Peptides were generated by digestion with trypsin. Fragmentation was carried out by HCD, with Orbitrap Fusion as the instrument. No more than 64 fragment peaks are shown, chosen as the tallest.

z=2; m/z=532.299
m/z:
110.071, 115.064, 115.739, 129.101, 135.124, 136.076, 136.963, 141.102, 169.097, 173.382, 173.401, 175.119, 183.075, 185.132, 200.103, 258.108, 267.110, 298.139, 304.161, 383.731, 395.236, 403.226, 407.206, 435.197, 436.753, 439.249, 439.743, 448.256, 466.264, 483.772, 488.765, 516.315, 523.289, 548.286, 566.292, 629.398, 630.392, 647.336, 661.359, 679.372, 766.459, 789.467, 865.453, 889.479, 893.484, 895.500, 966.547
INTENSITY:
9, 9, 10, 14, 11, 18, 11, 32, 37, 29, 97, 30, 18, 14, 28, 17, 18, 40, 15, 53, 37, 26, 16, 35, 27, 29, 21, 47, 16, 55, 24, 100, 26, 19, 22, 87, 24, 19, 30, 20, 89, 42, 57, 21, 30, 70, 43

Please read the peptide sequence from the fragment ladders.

Charge 2+ and m/z 532.299 put the neutral mass of the precursor at 1062.583 Da.

y fragments, read from the C-terminus, starting with one water and one proton (19.018):
y1 175.119: +156.101 = R
y2 304.161: +129.042 = E
y3 403.226: +99.065 = V
y4 516.315: +113.089 = L/I
y5 629.398: +113.083 = L/I
y6 766.459: +137.061 = H
y7 895.500: +129.041 = E
y8 966.547: +71.047 = A
What remains between the final y ion and the whole peptide (MH+)? 97.04 = P

The b ladder begins at 1.007 (a proton) and is read from the N-terminus:
b2 169.097: +168.090 = possibly A + P (order not shown)
b3 298.139: +129.042 = E
b4 435.197: +137.058 = H
b5 548.286: +113.089 = L/I
b6 661.359: +113.073 = L/I
b8 889.479: +228.120 = possibly D + L/I, or E + V (order not shown)
From the final b ion to the whole peptide (MH+ minus water): 156.10 = R

So the match is PAEHLLVER, and its mass works out to 1062.582 Da. The masses do not tell L from I, so that choice is not read from the ladders.

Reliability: high
Interpreted peaks: y4+ (516.315), y6+ (766.459), y5+ (629.398), y7+ (895.500), y8++ (483.772), y6++ (383.731), y7++ (448.256), y8+ (966.547), b3+ (298.139), b2+ (169.097), b4+ (435.197), a2+ (141.102), y1+ (175.119), b6+ (661.359), y7-H2O++ (439.249), y3+ (403.226), p-H2O++ (523.289), y7-NH3++ (439.743), b8+ (889.479), b5+ (548.286), internal-EH (267.110), a4+ (407.206), y2+ (304.161), immonium H (110.071)